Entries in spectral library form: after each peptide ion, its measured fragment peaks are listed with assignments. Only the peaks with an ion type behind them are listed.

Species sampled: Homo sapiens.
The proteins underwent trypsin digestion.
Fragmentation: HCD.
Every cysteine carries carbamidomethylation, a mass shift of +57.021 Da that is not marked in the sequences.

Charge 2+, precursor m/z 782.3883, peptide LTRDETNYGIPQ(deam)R
136.076:16 <immonium Y>
175.119:100 <y1>
199.107:17 <internal-PQ(deam)-CO>
227.102:18 <internal-PQ(deam)>
371.239:15 <b3>
384.187:94 <y3-NH3>
401.213:87 <y3>
486.266:37 <b4>
571.321:30 <y5>
587.315:14 <a5>
615.308:30 <b5>
675.324:15 <y11(2+)>
725.849:14 <y12(2+)>
734.389:21 <y6>
773.384:47 <precursor-H2O(2+)>
773.886:67 <precursor-NH3(2+)>
831.388:19 <y7-NH3>
848.430:22 <y7>
949.466:50 <y8>
1050.486:31 <b9>
1078.514:40 <y9>
1135.565:67 <a10>
1163.565:71 <b10>
1193.529:35 <y10>
1389.653:58 <b12>
Confidence: 0.99